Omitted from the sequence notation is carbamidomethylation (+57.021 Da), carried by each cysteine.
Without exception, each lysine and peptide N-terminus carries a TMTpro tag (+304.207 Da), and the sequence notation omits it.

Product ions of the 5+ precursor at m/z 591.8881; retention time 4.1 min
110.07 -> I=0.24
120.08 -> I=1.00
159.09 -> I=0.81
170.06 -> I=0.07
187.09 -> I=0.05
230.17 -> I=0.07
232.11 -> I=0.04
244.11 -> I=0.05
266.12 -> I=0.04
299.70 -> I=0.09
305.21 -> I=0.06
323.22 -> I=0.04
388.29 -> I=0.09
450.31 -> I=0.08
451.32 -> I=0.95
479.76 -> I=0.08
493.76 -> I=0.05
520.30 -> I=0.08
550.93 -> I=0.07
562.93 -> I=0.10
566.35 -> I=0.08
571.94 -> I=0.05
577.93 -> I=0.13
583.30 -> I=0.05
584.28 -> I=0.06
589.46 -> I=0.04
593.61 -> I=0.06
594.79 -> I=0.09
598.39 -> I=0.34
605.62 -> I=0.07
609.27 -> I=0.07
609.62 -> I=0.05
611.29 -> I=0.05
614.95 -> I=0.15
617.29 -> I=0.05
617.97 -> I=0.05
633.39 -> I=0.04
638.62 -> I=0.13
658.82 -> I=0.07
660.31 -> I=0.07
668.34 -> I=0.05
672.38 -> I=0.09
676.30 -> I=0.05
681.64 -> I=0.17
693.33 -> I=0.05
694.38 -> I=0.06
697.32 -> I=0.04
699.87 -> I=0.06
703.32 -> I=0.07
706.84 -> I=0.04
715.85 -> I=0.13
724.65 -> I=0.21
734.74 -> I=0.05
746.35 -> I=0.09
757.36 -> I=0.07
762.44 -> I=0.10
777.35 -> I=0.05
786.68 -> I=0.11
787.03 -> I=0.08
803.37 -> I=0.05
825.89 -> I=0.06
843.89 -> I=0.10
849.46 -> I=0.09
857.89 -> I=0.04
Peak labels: 451.32 y1, 598.39 y2, 299.70 y2++, 520.30 b2, 633.39 b3, 762.44 b4, 849.46 b5, 493.76 b6++, 594.79 b8++, 658.82 b9++, 715.85 b10++, 857.89 b12++, 614.95 b13+++, 638.62 b14+++, 681.64 b15+++, 724.65 b16+++, 786.68 b17+++, 706.84 b10-H2O++, 266.12 internal HQ, 110.07 Imm-H, 120.08 Imm-F, 159.09 Imm-W, 305.21 whole tag
Call: SQLESHSDQNM[Oxidation]HQAEEWFK, almost certain, 98%
Molecular formula: C115[13C]14H193N31[15N]4O42S | Calculated monoisotopic mass: 2954.4114 Da | Mass error: -2.5 ppm | Intensity explained: 66% | Bonds covered: 15 of 18 | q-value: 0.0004 | Species: Homo sapiens | Observed mass: 2954.404 Da

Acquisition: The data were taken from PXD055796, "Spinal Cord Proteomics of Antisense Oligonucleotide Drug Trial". Sample source (organism): Homo sapiens. The sample: run type: fraction series; material: spinal cord tissue; extract: high-pH reversed-phase peptide fraction; fraction: 56. Digested with trypsin. The spectra come from Orbitrap Astral, and fragmentation was by HCD.